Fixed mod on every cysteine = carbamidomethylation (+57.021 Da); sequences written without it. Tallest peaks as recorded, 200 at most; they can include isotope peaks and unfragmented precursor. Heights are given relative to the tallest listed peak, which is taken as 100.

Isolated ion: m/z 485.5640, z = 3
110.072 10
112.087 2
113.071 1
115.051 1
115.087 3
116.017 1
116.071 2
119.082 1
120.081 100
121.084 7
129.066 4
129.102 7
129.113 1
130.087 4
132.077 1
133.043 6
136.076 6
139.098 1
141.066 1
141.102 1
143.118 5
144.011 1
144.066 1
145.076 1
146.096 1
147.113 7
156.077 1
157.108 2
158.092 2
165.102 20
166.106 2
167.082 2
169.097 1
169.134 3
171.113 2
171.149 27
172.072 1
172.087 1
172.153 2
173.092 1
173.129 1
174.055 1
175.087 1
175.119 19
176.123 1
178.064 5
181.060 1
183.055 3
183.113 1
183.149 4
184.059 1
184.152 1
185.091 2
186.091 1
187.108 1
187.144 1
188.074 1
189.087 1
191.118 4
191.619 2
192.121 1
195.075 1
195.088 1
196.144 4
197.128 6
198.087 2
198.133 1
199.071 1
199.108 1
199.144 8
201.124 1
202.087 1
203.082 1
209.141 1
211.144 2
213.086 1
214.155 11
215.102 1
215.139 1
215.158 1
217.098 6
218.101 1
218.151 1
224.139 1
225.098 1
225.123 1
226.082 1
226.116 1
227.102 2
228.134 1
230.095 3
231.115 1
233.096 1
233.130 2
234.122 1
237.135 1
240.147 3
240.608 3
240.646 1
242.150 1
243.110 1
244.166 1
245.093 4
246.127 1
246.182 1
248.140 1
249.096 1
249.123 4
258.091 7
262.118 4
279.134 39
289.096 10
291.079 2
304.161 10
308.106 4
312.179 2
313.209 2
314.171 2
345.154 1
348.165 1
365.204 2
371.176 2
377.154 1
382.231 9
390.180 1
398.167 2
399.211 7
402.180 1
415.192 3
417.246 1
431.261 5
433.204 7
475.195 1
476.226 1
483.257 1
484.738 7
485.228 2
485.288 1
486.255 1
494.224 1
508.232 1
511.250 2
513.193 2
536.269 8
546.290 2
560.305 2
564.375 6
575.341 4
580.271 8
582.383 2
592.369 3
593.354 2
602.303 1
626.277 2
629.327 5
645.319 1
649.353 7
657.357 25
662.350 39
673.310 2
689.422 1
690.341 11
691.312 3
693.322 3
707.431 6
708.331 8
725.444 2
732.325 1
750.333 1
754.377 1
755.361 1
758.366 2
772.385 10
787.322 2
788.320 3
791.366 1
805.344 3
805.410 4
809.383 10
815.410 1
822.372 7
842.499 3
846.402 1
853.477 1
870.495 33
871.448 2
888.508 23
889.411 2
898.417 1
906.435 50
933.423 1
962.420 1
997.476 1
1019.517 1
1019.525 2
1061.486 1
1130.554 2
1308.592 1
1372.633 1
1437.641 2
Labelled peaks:
y1 +R: 175.119
y2 +H: 312.179
y3 +S: 399.211
y4 +H: 536.269
y5 +L: 649.353
y6 +C: 809.383
y7 +P: 906.435
y8 +I: 1019.525
b2 +FC: 308.106
y1-H2O: 157.108
y1-NH3: 158.092
y6-H2O: 791.366
y7-NH3: 889.411
y9-NH3: 1130.554
b6-H2O: 788.320
int. IPC: 371.176
int. CQI: 402.180
int. PCLH: 508.232
int. PCLHSH: 732.325
imm. H: 110.072
imm. R-NH3: 112.087
imm. F: 120.081
imm. R: 129.113
imm. C(cam): 133.043
imm. F M+1: 121.084
y1 M+1: 176.123
Rank 1: FCQIPCLHSHR (99%)
Calculated monoisotopic mass: 1453.6707 Da; Precursor mass error: -0.4 ppm; Matched intensity: 30%; Cleavages seen: 9 of 10; Neutral mass: 1453.670 Da; Residues the ladder does not order: F1-C2

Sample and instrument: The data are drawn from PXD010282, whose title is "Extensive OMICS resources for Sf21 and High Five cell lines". Organisms in this study: Spodoptera frugiperda and Trichoplusia ni. Sample conditions: strain: Sf21; material: cells; extract: tryptic peptides, high pH reversed-phase prefractionated; method: MaxQuant Andromeda peak list, HCD FTMS. Proteins were cut into peptides with trypsin. Where isotope peaks gave a fragment's charge, it was converted to its singly charged m/z.